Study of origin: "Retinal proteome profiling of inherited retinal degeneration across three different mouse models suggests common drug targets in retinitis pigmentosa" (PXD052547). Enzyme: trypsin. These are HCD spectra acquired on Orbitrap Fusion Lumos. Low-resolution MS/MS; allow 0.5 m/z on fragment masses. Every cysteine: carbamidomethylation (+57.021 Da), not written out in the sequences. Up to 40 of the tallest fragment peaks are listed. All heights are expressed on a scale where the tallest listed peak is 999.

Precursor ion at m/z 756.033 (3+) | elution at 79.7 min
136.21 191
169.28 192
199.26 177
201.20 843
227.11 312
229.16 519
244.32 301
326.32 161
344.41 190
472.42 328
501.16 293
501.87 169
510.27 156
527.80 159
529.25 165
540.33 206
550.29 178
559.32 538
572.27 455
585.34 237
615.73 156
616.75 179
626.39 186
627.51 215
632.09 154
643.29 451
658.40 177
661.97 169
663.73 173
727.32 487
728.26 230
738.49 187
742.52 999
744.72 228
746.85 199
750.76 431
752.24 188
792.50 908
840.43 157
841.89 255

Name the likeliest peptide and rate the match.
DLDQLVEMANYYALSHQQK 0.99

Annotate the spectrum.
[(540.33, "y4+"), (627.51, "y5+"), (626.39, "y10++"), (661.97, "y11++"), (727.32, "y12++"), (841.89, "y14++"), (229.16, "b2+"), (344.41, "b3+"), (472.42, "b4+"), (585.34, "b5+"), (326.32, "b3-H2O+"), (201.20, "a2+"), (136.21, "Y immonium")]